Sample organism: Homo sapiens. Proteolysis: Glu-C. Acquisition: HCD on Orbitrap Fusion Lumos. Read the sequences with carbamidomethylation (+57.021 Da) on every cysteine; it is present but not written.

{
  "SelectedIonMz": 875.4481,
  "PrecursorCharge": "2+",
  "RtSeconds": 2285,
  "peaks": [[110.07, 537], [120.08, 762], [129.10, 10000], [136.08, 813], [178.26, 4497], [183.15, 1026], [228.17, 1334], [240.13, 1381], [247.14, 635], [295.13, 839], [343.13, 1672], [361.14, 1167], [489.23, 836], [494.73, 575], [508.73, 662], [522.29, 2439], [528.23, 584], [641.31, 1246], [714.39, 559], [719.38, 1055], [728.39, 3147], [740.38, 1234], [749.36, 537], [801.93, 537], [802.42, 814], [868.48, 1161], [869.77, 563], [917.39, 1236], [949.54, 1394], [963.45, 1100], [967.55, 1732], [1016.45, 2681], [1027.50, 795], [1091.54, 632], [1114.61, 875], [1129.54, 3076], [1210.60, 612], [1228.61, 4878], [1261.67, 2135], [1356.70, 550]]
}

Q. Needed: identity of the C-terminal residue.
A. E, that is, glutamate.

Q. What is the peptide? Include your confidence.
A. SGSEKPSEDVLVKVFE
Certainty: very high

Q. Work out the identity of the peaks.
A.
  120.08 Imm-F
  228.17 internal-VK
  247.14 internal-VF
  295.13 y2
  343.13 b4-H2O
  361.14 b4
  489.23 b5
  508.73 b10++
  522.29 y4
  528.23 internal-PSEDV
  641.31 internal-PSEDVL
  719.38 b14-H2O++
  728.39 b14++
  801.93 b15++
  802.42 b15++ M+1
  917.39 b9
  1016.45 b10
  1129.54 b11
  1210.60 b12-H2O
  1228.61 b12
  1261.67 y11
  1356.70 b13